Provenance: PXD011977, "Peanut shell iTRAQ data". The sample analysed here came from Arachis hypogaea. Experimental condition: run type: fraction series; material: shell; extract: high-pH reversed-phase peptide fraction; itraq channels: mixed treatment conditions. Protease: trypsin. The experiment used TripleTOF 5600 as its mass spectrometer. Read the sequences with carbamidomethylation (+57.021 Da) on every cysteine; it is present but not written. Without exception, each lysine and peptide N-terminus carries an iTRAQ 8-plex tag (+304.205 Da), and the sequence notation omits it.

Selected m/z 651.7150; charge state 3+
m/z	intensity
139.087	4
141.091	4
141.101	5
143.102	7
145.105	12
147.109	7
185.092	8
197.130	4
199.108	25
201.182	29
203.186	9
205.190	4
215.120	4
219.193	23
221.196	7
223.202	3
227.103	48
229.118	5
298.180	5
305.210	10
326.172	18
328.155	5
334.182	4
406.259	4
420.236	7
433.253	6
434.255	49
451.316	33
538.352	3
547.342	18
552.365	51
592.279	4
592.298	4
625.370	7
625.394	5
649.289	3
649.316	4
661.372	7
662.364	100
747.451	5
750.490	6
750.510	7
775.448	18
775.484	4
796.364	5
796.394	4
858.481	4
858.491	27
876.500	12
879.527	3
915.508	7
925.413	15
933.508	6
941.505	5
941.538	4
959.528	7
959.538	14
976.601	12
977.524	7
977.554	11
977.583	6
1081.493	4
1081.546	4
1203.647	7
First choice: ELDLTTPEVVTK (confidence 99%)
Formula: C73[13C]14H149N19[15N]2O28
Theoretical neutral mass: 1952.1291 Da
Explained intensity: 61%
Bonds covered: 9 of 11
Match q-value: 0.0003
Protein match: ERBB-3 BINDING PROTEIN 1 (Ahy_A02g006661, A0A445AKL9)
Taxon: Arachis hypogaea
Measured neutral mass: 1952.123 Da
Peak assignments: 199.108 TP internal, 227.103 PE internal, 229.118 LD internal, 326.172 PEV internal, 406.259 a1, 434.255 b1, 451.316 y1, 547.342 b2, 552.365 y2, 662.364 b3, 750.510 y4, 775.448 b4, 858.491 b5-H2O, 876.500 b5, 959.538 b6-H2O, 976.601 y6, 977.554 b6, 1203.647 b8